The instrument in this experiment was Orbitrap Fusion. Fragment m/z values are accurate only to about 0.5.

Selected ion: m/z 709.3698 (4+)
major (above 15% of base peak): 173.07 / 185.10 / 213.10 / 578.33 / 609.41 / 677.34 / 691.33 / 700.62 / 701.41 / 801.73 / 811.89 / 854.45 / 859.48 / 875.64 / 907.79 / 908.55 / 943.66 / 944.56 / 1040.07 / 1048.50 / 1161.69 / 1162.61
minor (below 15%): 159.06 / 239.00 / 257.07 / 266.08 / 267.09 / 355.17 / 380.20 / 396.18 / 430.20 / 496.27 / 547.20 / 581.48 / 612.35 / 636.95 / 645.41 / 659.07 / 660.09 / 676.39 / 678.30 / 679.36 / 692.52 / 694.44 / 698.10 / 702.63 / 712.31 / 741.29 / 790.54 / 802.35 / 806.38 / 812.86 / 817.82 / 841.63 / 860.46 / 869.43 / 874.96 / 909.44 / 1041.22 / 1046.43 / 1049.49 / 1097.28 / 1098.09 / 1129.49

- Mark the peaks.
  185.10,y1 +R(+10)
609.41,y11++
659.07,y12++ +V
802.35,y15++ +GQT
859.48,y16++ +D
943.66,y18++ +AP
1040.07,y20++ +GK(+8)
1097.28,y21++ +N
1161.69,y22++ +E
874.96,y25+++ +TAQ
213.10,b2 +IV
645.41,b13++
430.20,y3-H2O
496.27,b5-NH3
700.62,b14-H2O++ or y13-H2O++
907.79,y17++ or y26+++

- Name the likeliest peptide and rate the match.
  IVTAQENGK(+8)APDGQTVAGEVMGPQR(+10)PR(+10) (confidence 0.99)

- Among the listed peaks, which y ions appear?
  y1, y11, y12, y15, y16, y18, y20, y21, y22 and y25.

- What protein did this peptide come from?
  WD repeat-containing protein 44 (WDR44, Q5JSH3), residues 315 to 341.

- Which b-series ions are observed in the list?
  b2 and b13.

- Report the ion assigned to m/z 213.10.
  Ion b2 is the peak at m/z 213.10: the first 2 residues (IV), charge 1+.